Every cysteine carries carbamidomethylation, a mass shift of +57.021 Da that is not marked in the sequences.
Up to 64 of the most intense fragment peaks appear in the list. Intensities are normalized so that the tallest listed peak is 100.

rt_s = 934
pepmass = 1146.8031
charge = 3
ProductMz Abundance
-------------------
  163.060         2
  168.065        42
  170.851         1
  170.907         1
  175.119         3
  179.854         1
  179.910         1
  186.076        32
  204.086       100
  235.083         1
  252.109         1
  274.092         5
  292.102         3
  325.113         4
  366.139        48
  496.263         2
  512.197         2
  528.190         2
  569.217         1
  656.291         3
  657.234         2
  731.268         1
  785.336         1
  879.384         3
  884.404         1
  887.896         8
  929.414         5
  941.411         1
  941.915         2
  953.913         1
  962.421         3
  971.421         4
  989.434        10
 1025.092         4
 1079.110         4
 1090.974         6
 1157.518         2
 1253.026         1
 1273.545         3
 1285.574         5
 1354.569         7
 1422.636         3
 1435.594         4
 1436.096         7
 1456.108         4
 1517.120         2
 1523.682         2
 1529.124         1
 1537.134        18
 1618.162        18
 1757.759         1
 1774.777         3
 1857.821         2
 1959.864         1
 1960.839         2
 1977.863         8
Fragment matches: 175.119 = y(1) +R, 496.263 = y(4) +PSH, 656.291 = y(5) +C, 785.336 = y(6) +E, 884.404 = y(7) +V, 1157.518 = y(9) +CL, 1285.574 = y(11) +GA, 1422.636 = y(12) +H, 1523.682 = y(13) +T, 252.109 = b(2) +NH, 235.083 = b(2)-NH3, 168.065 = ox HexNAc-2H2O, 186.076 = ox HexNAc-H2O, 204.086 = ox HexNAc, 366.139 = ox HexHexNAc, 528.190 = ox Hex2HexNAc, 887.896 = Y0++, 989.434 = Y1++, 1090.974 = Y2++, 1253.026 = Y4++, 1774.777 = Y0, 1977.863 = Y1
Likeliest peptide: NHTHGACLVECPSHR plus an N-glycan near 1664 Da; its composition is open
Estimated probability: 90%
Neutral mass: 3437.387 Da

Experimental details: Proteolysis was carried out with trypsin. For these spectra the fragmentation method was HCD.